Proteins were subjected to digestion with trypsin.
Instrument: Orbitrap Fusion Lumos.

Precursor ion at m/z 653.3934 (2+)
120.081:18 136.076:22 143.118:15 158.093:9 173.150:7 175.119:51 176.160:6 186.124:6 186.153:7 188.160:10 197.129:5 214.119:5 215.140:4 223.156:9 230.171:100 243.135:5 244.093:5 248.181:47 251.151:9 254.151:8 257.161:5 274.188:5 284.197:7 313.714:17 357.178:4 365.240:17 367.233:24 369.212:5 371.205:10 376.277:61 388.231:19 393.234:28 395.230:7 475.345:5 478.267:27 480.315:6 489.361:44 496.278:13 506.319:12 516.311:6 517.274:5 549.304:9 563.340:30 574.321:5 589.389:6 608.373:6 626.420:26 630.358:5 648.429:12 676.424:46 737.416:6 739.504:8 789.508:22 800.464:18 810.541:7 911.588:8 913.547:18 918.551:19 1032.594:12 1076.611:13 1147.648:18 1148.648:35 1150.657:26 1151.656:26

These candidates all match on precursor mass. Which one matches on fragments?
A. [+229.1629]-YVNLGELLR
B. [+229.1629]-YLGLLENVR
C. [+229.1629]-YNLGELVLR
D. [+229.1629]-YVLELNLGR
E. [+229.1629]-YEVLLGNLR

B = [+229.1629]-YLGLLENVR. In terms of matched b and y ions, the counts are 3 for A, 14 for B, 3 for C, 3 for D and 3 for E.

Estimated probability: 0.99
Labelled peaks: 230.171 whole tag, 175.119 y1, 676.424 b4, 563.340 b3, 393.234 b1, 136.076 immonium Y, 789.508 b5, 918.551 b6, 388.231 y3, 913.547 y8, 800.464 y7, 365.240 a1, 1032.594 b7, 506.319 b2, 648.429 a4, 371.205 y3-NH3, 158.093 y1-NH3, 284.197 int(LGL), 274.188 y2, 630.358 y5, 517.274 y4, 257.161 y2-NH3, 357.178 int(LEN)